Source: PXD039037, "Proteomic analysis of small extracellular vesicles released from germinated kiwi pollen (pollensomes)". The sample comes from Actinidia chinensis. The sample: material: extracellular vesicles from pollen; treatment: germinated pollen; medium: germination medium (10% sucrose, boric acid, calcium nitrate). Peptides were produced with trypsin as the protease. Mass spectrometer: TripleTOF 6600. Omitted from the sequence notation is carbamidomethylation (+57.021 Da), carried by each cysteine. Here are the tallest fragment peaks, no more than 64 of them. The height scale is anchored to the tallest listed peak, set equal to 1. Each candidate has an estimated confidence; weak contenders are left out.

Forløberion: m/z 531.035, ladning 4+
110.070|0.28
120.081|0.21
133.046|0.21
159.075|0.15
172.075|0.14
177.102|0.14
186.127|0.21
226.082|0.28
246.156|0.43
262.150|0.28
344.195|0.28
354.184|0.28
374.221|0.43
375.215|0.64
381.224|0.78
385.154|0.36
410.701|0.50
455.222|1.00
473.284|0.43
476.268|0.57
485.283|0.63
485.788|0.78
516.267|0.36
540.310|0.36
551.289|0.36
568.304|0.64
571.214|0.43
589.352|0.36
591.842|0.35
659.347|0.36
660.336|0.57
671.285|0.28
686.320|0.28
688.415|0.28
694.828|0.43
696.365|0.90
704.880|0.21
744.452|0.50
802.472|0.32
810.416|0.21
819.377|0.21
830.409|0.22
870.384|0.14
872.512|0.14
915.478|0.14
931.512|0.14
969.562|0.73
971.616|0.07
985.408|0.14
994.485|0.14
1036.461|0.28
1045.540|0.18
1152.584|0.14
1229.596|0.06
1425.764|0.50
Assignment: TPQQLQNENVPQHLIPHK, probability 0.99
PTMs: none; Monoisotopic mass: 2120.1127 Da; Matched intensity: 41%; Protein: Glucose-6-phosphate isomerase (CEY00_Acc04643, A0A2R6RMV0); Taxon: Actinidia chinensis
Peak annotations: immonium H (110.070), y3 (381.224), b4 (455.222), y8++ (485.283), a5 (540.310), b5-NH3 (551.289), b5 (568.304), y10++ (591.842), b6 (696.365), y12-NH3++ (704.880), y6 (744.452), b7 (810.416), y7 (872.512), y8 (969.562), b9-NH3 (1036.461), b10 (1152.584), y12 (1425.764)